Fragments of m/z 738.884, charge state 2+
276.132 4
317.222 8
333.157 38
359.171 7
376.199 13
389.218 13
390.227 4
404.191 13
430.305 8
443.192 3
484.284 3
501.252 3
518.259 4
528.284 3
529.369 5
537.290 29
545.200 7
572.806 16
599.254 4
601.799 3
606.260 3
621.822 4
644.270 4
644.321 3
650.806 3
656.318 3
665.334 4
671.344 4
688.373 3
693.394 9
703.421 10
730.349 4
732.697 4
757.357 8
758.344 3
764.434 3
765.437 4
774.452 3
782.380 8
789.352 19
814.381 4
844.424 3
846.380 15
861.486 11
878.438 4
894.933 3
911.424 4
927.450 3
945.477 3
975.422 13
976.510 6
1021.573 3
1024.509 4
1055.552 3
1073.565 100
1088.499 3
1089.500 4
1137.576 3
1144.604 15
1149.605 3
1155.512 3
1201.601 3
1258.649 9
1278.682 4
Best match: FANAPDSAC[Propionamide]VIGLK - 99%
Modifications: propionamide on C9
Theoretical neutral mass: 1475.7443 Da
Share of listed intensity explained: 60%
Protein match: ATP-dependent 6-phosphofructokinase, liver type (PFKL, P17858)
Species: Homo sapiens
Neutral mass: 1475.753 Da
Identified fragments: y_3 at 317.222; b_3 at 333.157; a_4 at 376.199; b_4 at 404.191; y_4 at 430.305; b_5 at 501.252; y_10-H2O(2+) at 528.284; y_5 at 529.369; y_10(2+) at 537.290; internal PDSAC[Propionamide] at 545.200; y_11(2+) at 572.806; b_6-NH3 at 599.254; internal PDSAC[Propionamide]V at 644.270; y_13(2+) at 665.334; y_6 at 703.421; y_7 at 774.452; y_8 at 861.486; y_9 at 976.510; y_10-H2O at 1055.552; y_10 at 1073.565; y_11 at 1144.604; y_12 at 1258.649

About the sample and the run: This sample is of Homo sapiens origin. The sample: material: cerebral cortex; clinical group: chronic traumatic encephalopathy; extract: sarkosyl-insoluble fraction. enzyme=trypsin. Which instrument? timsTOF Pro.